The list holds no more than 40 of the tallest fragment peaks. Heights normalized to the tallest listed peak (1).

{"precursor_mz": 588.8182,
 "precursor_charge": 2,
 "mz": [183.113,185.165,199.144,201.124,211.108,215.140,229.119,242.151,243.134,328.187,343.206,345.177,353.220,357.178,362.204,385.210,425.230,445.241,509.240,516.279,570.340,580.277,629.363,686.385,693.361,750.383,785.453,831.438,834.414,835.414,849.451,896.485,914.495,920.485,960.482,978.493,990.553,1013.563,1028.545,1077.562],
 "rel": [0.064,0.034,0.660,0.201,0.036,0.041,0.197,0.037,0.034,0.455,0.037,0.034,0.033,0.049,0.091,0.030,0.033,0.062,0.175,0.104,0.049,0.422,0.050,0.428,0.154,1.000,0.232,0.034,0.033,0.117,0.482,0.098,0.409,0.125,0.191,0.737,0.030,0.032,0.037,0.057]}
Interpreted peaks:
  362.204 y3
  509.240 y4
  580.277 y5
  693.361 y6
  750.383 y7
  849.451 y8
  425.230 y8^2
  978.493 y9
  1077.562 y10
  199.144 b2
  328.187 b3
  345.177 y3-NH3
  445.241 y4-CH4SO
  516.279 y5-CH4SO
  629.363 y6-CH4SO
  686.385 y7-CH4SO
  785.453 y8-CH4SO
  831.438 y8-H2O
  914.495 y9-CH4SO
  960.482 y9-H2O
  1013.563 y10-CH4SO
  201.124 internal VE-CO
  211.108 internal VE-H2O
  229.119 internal VE
  242.151 internal GLA
  385.210 internal VEVG
Proposed peptides:
  VVEVGLAM[Oxidation]NTK, 99%
Modified residues: oxidation on M8
Calculated monoisotopic mass: 1175.6220 Da
Precursor mass error: -0.1 ppm
Share of listed intensity explained: 89%
Bonds covered: 8 of 10
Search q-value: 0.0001

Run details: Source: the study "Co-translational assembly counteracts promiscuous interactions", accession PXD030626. Sampled organism(s): Saccharomyces cerevisiae. The study asks whether structural motifs in yeast nucleoporins drive co-translational assembly of nuclear pore subcomplexes. Quantitative mass spectrometry of StrepII-tagged Nsp1 pull-downs compared complex composition between Nup57 wild-type and Nup57 mutant strains (alpha-beta domain deletion and CCS1 chimeras with Nup82). The sample: material: affinity pull-down eluate. For digestion, trypsin was used. Spectra from Orbitrap Fusion Lumos. Processing: isotope clusters collapsed and converted to charge 1; other peaks left as measured.